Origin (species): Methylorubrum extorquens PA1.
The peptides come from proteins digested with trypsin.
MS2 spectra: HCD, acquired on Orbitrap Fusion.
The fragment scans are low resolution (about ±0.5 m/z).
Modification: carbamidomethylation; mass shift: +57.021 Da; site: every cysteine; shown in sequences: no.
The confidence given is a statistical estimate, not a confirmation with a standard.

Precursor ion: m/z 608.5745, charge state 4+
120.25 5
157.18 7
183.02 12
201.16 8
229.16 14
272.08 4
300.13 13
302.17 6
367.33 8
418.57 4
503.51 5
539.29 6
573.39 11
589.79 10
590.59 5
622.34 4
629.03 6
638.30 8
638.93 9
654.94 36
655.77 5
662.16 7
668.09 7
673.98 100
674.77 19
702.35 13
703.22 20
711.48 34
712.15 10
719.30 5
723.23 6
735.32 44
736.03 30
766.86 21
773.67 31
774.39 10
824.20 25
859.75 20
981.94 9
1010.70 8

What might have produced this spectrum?
LDALGPFADKGAPTASGLAAEFRR (99%)

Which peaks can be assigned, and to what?
673.98 [y13(2+) or y20(3+)]; 735.32 [y22(3+)]; 654.94 [y19(3+)]; 711.48 [y21(3+)]; 773.67 [y23(3+)]; 824.20 [y16(2+)]; 766.86 [y15(2+)]; 859.75 [y17(2+)]; 229.16 [b2]; 702.35 [y14(2+)]; 300.13 [b3]; 573.39 [y17(3+)]; 589.79 [y11(2+)]; 981.94 [y19(2+)]; 638.30 [y12(2+)]; 201.16 [a2]; 157.18 [y1-H2O]; 120.25 [Imm-F]; 622.34 [y18(3+)]; 272.08 [a3]

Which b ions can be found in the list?
b2 and b3.

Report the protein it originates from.
Translation initiation factor 2 (KEC54_03975, A0AAX3WIZ5), residues 626 to 649; it is shared, with other genes numbering 1.

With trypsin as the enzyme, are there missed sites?
Missed cleavages: 2; C-terminal to K10 and R23.

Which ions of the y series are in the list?
y11, y12, y14, y15, y16, y17, y18, y19, y21, y22 and y23.